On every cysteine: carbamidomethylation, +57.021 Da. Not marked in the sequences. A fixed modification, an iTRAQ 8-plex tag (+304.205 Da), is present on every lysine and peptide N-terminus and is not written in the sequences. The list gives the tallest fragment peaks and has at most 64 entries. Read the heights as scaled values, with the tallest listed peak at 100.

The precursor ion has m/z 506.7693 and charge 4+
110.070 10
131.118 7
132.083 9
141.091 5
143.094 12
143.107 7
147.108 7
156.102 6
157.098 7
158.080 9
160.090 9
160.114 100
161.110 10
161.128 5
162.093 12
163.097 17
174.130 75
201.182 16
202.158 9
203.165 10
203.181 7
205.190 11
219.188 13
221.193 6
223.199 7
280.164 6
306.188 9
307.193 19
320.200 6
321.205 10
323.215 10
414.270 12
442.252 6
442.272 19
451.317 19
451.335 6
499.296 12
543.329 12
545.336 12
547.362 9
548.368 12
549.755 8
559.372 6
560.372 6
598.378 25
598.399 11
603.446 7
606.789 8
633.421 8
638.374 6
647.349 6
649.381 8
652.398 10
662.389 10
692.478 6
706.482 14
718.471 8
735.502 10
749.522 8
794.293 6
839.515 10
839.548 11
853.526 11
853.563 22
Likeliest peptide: HGPSQDGDNTIFK
P(correct): 90%
Formula: C74[13C]14H138N24[15N]2O28
Calculated monoisotopic mass: 2023.0584 Da
Cleavages seen: 6 of 12
Species: Felis catus
Labelled peaks:
imm H: 110.07
a1: 414.27
b1: 442.27
y1: 451.32
b2: 499.30
b8^2: 549.76
y2: 598.38
b9^2: 606.79

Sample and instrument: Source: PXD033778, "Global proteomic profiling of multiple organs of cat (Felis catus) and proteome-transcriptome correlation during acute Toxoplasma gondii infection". Sample species: Felis catus. Experimental condition: time: 7 days post-infection. The enzyme used for digestion was trypsin. Mass spectrometer used: TripleTOF 5600.